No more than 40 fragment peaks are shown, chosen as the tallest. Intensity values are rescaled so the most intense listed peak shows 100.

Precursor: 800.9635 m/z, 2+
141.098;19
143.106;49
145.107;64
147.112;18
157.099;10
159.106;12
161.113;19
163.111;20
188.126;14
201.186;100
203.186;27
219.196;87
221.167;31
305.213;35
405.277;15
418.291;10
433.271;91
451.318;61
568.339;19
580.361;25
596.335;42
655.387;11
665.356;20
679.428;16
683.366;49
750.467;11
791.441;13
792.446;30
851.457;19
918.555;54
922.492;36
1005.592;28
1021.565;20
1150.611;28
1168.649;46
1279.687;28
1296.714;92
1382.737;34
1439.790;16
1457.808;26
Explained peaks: tag ion at 305.213; a(1) at 405.277; b(1) at 433.271; y(1) at 451.318; a(2) at 568.339; y(2) at 580.361; b(2) at 596.335; b(3)-H2O at 665.356; y(3) at 679.428; b(3) at 683.366; y(4) at 750.467; prec-NH3 2+ at 792.446; b(5) at 851.457; y(6) at 918.555; b(6) at 922.492; y(7) at 1005.592; b(7) at 1021.565; b(8) at 1150.611; y(8) at 1168.649
Matches: {"[+304.2054]-QYSPAAVEK[+304.2054]": "99%"}
Modified residues: an iTRAQ 8-plex tag on the N-terminus and an iTRAQ 8-plex tag on K9
Elemental formula: C58[13C]14H117N17[15N]2O21
Precursor error: +2.7 ppm
Matched intensity: 48%
Bond coverage: 7 of 8
Stretches of unproven order: P4-A5

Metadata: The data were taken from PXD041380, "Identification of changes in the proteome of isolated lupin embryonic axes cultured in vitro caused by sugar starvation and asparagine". The study covers Lupinus albus and Lupinus mutabilis. The study asks how sugar starvation and asparagine feeding change the proteome of lupin embryonic axes, with a focus on lipid breakdown, peroxisomes and autophagy. Embryonic axes of white lupin and Andean lupin were isolated from imbibed seeds and cultured for 96 h in the dark on Heller medium with or without 60 mM sucrose, each with or without 35 mM asparagine. Proteins were compared by multiplexed iTRAQ labelling in three independent experiments. Sample conditions: material: embryonic axes; time: 96 h in vitro culture; medium: Heller medium. The protein sample was treated with trypsin for digestion. What were the spectra measured on? Q Exactive.